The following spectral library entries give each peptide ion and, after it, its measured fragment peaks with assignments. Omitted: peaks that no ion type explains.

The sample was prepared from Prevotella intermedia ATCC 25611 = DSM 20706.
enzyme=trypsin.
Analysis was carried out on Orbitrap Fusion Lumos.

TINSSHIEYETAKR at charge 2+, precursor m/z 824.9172
110.071 (18) <immonium H>
175.118 (50) <y1>
187.144 (76) <a2>
215.138 (29) <b2>
225.098 (9) <int SH>
329.182 (17) <b3>
374.251 (13) <y3>
426.172 (11) <int NSSH>
475.298 (23) <y4>
485.235 (12) <b5-H2O>
573.798 (43) <y9^2+>
604.339 (15) <y5>
612.307 (11) <a6>
617.317 (12) <y10^2+>
622.295 (21) <b6-H2O>
640.304 (33) <b6>
660.829 (25) <y11^2+>
709.343 (19) <y12-NH3^2+>
717.851 (95) <y12^2+>
753.386 (20) <b7>
767.403 (39) <y6>
774.391 (19) <y13^2+>
815.912 (18) <precursor-H2O^2+>
816.409 (46) <precursor-NH3^2+>
882.431 (14) <b8>
896.446 (99) <y7>
1009.530 (100) <y8>
1146.588 (54) <y9>
1233.618 (40) <y10>
1320.653 (33) <y11>
1434.694 (44) <y12>
Assignment confidence: secure, 99%

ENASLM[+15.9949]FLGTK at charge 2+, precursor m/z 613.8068
86.096 (51) <immonium L/I>
120.080 (53) <immonium F>
129.102 (46) <y1-H2O>
130.086 (46) <y1-NH3>
147.113 (42) <y1>
226.082 (70) <b2-H2O>
244.092 (83) <b2>
297.119 (45) <b3-H2O>
305.182 (88) <y3>
565.334 (70) <y5>
712.370 (85) <y6>
761.456 (46) <y7-CH4SO>
825.455 (56) <y7>
848.485 (38) <y8-CH4SO>
912.485 (100) <y8>
919.526 (43) <y9-CH4SO>
983.523 (57) <y9>
Assignment confidence: secure, 99%

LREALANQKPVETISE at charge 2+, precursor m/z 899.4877
169.133 (16) <int PV-CO>
197.128 (16) <int PV>
235.092 (7) <y2>
326.171 (42) <int PVE>
427.218 (21) <int PVET>
540.303 (8) <int PVETI>
555.362 (7) <a5>
583.355 (13) <b5>
626.399 (9) <a6>
654.393 (19) <b6>
725.907 (14) <b13^2+>
768.441 (39) <b7>
774.390 (20) <y7>
782.450 (7) <b14^2+>
868.496 (17) <a8>
890.976 (9) <precursor-NH3^2+>
896.493 (32) <b8>
1024.589 (100) <b9>
1192.715 (8) <a11>
1220.709 (13) <b11>
1349.758 (13) <b12>
Assignment confidence: secure, 99%

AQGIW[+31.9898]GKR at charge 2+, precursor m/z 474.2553
86.096 (33) <immonium L/I>
112.087 (10) <immonium R-NH3>
175.119 (49) <y1>
183.076 (65) <b2-NH3>
200.103 (91) <b2>
257.124 (68) <b3>
360.235 (37) <y3>
465.251 (18) <precursor-H2O^2+>
560.293 (41) <y4-H2O>
578.301 (10) <y4>
748.408 (100) <y6>
Assignment confidence: probable, 90%

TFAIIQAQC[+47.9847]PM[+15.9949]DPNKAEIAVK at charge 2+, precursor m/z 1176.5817
129.102 (5) <y1-H2O>
147.112 (13) <y1>
221.128 (10) <a2>
242.149 (8) <int IQ>
246.181 (11) <y2>
249.123 (23) <b2>
317.218 (26) <y3>
320.160 (63) <b3>
328.161 (6) <int QAQ>
340.197 (8) <int PNK>
360.122 (8) <int PM[+15.9949]D>
405.249 (16) <a4>
415.233 (6) <b4-H2O>
430.302 (16) <y4>
433.244 (37) <b4>
441.245 (6) <int IQAQ>
528.317 (6) <b5-H2O>
540.277 (5) <int PNKAE>
546.328 (12) <b5>
559.344 (11) <y5>
630.381 (15) <y6>
653.361 (13) <int PNKAEI>
664.847 (16) <y12^2+>
674.386 (7) <b6>
745.423 (14) <b7>
758.476 (7) <y7>
873.482 (11) <b8>
969.570 (100) <y9>
1084.598 (15) <y10>
1264.686 (32) <y12-CH4SO>
1328.684 (53) <y12>
1479.677 (8) <y13>
1678.774 (6) <y15>
Assignment confidence: probable, 85%
Other contenders: TFAIIQAQC[+47.9847]P[+15.9949]MDPNKAEIAVK	outside chance, 5%